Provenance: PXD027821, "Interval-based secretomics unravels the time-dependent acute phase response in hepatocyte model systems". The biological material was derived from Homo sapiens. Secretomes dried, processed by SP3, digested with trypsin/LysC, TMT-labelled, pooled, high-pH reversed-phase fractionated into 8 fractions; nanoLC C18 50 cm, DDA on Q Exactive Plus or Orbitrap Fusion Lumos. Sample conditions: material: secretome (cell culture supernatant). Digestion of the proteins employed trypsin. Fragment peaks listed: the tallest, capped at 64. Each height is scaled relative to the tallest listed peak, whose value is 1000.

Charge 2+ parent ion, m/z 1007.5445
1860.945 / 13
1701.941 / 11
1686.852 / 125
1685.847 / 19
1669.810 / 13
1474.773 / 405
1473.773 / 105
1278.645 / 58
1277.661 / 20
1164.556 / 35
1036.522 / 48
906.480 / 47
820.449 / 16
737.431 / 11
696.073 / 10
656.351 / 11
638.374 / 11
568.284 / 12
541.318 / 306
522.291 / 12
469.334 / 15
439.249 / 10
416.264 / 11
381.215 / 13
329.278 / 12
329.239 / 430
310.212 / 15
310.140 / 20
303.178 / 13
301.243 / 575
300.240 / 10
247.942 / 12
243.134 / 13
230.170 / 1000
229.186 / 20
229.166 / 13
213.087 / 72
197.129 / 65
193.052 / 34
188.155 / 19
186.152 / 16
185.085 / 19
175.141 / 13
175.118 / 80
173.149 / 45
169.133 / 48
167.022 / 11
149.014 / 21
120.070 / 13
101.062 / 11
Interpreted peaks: {"175.118": "y1 +R", "303.178": "y2 +Q", "416.264": "y3 +L", "906.480": "y7", "1164.556": "y9 +EE", "1277.661": "y10 +L", "1473.773": "y12 +PV", "1685.847": "y14 +PD", "329.239": "b1 +[TMT6plex]-V", "541.318": "b3 +PD", "638.374": "b4 +P", "737.431": "b5 +V", "301.243": "a1", "169.133": "internal-PV-CO", "197.129": "internal-PV", "213.087": "internal-PD", "243.134": "internal-LE", "310.140": "internal-PDP", "310.212": "internal-PVL", "522.291": "internal-PDPVL", "230.170": "tag ion"}
Possible identities: {"[TMT6plex]-VPDPVLEESFQQLQR": "very strong"}
Modifications: a TMT 6/10/11-plex tag on the N-terminus; Elemental formula: C87[13C]4H145N22[15N]O28; Bond coverage: 9 of 14; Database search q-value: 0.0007; From protein: Periplakin (PPL, O60437); Residues: 941-955; Taxon: Homo sapiens; Measured neutral mass: 2013.074 Da